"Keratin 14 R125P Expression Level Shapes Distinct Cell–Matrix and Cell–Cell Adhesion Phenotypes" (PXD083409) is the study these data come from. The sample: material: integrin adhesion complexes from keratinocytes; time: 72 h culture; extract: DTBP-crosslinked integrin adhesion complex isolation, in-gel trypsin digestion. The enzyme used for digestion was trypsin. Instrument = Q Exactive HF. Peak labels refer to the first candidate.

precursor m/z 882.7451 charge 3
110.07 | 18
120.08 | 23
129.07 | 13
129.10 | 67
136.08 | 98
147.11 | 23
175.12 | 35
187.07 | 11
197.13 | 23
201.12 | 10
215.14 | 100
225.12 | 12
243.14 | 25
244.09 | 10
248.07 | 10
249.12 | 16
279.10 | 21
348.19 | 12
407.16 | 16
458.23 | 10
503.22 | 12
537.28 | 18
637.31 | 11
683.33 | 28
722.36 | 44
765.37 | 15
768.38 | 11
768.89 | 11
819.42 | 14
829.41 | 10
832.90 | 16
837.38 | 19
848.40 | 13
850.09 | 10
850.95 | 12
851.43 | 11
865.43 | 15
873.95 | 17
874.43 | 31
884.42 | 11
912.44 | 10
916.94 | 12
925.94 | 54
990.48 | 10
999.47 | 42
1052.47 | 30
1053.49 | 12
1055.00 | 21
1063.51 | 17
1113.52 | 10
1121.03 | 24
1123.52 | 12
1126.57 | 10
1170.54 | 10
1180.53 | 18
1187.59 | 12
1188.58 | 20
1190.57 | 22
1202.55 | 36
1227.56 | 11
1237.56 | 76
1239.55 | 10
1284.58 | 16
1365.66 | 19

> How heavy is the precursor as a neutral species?
Result 2645.213 Da; calc: (m/z − 1.00728) × 3.

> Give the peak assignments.
120.08: immonium F, 129.07: int GA, 136.08: immonium Y, 175.12: y1, 187.07: int GE, 215.14: a2, 225.12: b2-H2O, 243.14: b2, 244.09: int DQ, 249.12: int TF, 279.10: int YD, 407.16: int YDQ, 503.22: b4-H2O, 537.28: y5, 683.33: y15²⁺, 722.36: y7, 768.38: y17²⁺, 768.89: y17²⁺ isotope, 832.90: y18²⁺, 837.38: y8, 916.94: y20-H2O²⁺, 925.94: y20²⁺, 990.48: y21-H2O²⁺, 999.47: y21²⁺, 1052.47: y11, 1055.00: y22-NH3²⁺, 1063.51: y22²⁺, 1121.03: y23²⁺, 1123.52: y12, 1180.53: y13, 1202.55: y24²⁺, 1227.56: b25-H2O²⁺, 1237.56: y14, 1365.66: y15

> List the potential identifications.
- EIYDQFGEEGLKGGAGGTDGQGGTFR (confidence 99%)

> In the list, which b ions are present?
b2.

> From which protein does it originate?
DnaJ homolog subfamily B member 4 (DNAJB4, Q9UDY4), residues 62 to 87.